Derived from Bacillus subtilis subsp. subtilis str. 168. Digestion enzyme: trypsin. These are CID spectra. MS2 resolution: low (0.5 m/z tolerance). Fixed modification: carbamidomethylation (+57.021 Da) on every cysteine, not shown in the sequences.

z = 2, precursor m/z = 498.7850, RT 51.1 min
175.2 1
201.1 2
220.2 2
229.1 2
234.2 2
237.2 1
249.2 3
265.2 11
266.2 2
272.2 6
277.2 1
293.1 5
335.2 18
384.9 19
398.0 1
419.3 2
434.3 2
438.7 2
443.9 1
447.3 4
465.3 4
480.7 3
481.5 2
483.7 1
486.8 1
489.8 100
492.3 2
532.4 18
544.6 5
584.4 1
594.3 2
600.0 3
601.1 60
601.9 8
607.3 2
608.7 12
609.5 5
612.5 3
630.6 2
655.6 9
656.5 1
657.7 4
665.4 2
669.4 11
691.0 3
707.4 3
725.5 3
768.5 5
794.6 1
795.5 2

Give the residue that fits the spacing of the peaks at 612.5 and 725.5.
Delta = 113.0; match: leucine or isoleucine (L/I) (residue mass 113.1).

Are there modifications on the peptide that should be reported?
No reportable modification.

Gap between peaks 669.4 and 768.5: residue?
Observed 99.1, residue mass 99.1, matched to valine (V).

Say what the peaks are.
ion	m/z
y2 +PR	272.2
y4 +FI	532.4
y5 +H	669.4
y5++	335.2
y6 +V	768.5
y6++	384.9
y7++ +V	434.3
b2 +EV	229.1
b4 +VH	465.3
b5 +F	612.5
b6 +I	725.5
b4-H2O	447.3
b6-H2O	707.4
p-H2O++	489.8

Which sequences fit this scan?
EVVHFIPR - near certain

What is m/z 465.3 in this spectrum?
It is b4 at m/z 465.3: the first 4 residues (EVVH), charge 1+.

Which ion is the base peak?
m/z 489.8 = p-H2O++; the whole peptide after loss of water.

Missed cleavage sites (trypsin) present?
None were missed.

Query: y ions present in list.
y2, y4, y5, y6 and y7.